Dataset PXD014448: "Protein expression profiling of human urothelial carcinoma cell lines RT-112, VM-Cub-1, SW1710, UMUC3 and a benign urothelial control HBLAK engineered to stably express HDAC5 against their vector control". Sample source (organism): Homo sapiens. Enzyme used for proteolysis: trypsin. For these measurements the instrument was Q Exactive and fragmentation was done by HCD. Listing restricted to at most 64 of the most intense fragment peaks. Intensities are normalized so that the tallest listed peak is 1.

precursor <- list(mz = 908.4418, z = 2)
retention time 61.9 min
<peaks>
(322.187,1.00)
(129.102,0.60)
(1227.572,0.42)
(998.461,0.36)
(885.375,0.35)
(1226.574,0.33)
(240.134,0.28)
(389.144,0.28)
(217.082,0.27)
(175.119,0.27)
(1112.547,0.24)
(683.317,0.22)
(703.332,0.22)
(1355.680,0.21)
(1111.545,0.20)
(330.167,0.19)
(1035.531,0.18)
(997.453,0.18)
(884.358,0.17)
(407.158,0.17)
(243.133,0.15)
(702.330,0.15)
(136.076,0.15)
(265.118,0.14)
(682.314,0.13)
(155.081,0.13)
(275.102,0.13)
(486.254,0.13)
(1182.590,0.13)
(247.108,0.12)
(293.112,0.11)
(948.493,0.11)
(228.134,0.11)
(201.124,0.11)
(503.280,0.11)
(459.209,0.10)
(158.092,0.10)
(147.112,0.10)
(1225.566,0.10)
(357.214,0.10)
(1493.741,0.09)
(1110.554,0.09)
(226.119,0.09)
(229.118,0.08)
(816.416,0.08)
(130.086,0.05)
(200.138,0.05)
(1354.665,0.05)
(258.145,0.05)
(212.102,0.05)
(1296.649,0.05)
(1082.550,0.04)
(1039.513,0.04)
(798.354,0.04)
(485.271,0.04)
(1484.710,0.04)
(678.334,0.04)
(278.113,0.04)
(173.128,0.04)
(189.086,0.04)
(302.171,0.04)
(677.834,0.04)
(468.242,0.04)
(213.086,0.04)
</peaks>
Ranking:
1. EYNLNFSGSSTIQEVK	very high, 99%
Calculated mass: 1814.8687 Da; Mass error: +0.2 ppm; Matched intensity: 27%; Bonds covered: 8 of 15; Source protein: FAS-associated factor 1 (FAF1, Q9UNN5); Protein positions: 206-221; Species: Homo sapiens; Order not fixed by the main ion series: E1-Y2, G8-I12, Q13-V15
Ion assignments:
y1-18 129.10
b3-18 389.14
y10 1035.53
b3 407.16
Y immonium 136.08
a2 265.12
b2-18 275.10
y4-17 486.25
y11 1182.59
b2 293.11
y9 948.49
y4 503.28
y1 147.11
y3-18 357.21
y1-17 130.09
y12 1296.65
y4-18 485.27
internal-STI 302.17